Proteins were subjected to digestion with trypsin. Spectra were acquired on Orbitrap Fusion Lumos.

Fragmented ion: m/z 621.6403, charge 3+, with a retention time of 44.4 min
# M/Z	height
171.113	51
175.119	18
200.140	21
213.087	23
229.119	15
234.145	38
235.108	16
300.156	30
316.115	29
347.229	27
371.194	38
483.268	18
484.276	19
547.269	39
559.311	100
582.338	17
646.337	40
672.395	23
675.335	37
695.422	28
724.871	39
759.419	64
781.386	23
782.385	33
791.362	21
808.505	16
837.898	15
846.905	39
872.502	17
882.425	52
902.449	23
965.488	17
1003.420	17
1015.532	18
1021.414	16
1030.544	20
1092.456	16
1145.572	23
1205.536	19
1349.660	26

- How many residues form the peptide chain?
  Its length is 17 residues.

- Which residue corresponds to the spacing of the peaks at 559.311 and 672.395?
  Delta = 113.084; match: leucine or isoleucine (L/I) (residue mass 113.084).

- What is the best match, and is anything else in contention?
  VAEDVGFDKN[Deamidated]DIPDLSK
Probability correct: 95%

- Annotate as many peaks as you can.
  y2 234.145 | y3 347.229 | y5 559.311 | y6 672.395 | y8 902.449 | y9 1030.544 | y10 1145.572 | y12 1349.660 | y12 2+ 675.335 | y13 2+ 724.871 | y14 2+ 782.385 | y15 2+ 846.905 | y16 2+ 882.425 | b2 171.113 | b3 300.156 | y15-H2O 2+ 837.898 | int(PD) 213.087 | int(DI) 229.119 | int(AED) 316.115

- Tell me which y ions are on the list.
  y2, y3, y5, y6, y8, y9, y10, y12, y13, y14, y15 and y16.